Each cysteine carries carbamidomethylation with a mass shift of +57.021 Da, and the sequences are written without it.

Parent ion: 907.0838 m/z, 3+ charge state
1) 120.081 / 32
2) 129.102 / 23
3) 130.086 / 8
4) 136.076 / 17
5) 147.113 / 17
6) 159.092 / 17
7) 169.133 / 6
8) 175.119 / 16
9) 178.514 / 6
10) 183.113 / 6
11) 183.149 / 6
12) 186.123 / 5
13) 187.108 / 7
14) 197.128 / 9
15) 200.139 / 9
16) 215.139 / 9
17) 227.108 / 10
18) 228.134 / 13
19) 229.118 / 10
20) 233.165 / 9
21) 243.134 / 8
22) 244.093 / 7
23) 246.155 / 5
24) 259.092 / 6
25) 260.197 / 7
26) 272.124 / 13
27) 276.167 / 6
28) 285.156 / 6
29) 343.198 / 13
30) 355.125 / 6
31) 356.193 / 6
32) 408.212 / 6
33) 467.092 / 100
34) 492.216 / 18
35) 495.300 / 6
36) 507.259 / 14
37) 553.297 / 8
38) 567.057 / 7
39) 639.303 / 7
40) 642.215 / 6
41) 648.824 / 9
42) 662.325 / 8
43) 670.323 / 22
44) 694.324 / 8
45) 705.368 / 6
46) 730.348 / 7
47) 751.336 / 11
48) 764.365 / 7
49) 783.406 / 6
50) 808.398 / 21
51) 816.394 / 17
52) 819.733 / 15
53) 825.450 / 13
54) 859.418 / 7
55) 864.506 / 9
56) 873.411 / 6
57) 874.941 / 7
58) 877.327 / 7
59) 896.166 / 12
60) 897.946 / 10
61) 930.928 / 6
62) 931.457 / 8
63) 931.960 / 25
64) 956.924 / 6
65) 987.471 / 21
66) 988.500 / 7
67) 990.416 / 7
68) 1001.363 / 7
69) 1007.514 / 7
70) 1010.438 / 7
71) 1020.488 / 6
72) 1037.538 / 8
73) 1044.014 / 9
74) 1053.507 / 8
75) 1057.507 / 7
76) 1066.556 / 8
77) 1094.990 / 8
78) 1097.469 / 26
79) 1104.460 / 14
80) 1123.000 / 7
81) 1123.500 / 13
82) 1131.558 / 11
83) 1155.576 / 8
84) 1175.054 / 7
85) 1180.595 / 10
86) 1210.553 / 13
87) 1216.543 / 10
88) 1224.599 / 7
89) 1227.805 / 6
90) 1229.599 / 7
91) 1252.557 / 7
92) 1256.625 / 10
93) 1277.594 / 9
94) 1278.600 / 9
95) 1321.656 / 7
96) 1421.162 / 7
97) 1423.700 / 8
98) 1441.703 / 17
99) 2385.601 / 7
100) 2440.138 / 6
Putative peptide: NLQDNFQEDPIQM(ox)SM(ox)IIYSCLK
Estimated confidence: probable
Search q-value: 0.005 | Protein match: Signal transducer and activator of transcription 1-alpha/beta (STAT1, P42224) | Species: Homo sapiens | Measured neutral mass: 2718.230 Da | Stretches of unproven order: N1-L2, D4-D9, P10-Q12, M13-I16, S19-C20
What each peak is: y1 147.113; y2 260.197; y4 507.259; y5 670.323; y6 783.406; y10 1277.594; y10 2+ 639.303; y13 2+ 808.398; b2 228.134; b3 356.193; b9 1104.460; y1-H2O 129.102; y1-NH3 130.086; y9-CH4SO 1066.556; y11-H2O 2+ 694.324; a2 200.139; imm(F) 120.081; imm(Y) 136.076; y10 13C 1278.600

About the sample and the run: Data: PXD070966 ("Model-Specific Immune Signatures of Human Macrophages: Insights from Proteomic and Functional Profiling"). The sample originates from Homo sapiens. Experimental condition: material: PBMC-derived macrophages; treatment: IFN-gamma; dose: 10 ng/mL; time: 48 h; medium: RPMI-1640 with 5% human serum and M-CSF. The protein sample was treated with trypsin for digestion. Data were collected with HCD fragmentation on Orbitrap Exploris 480.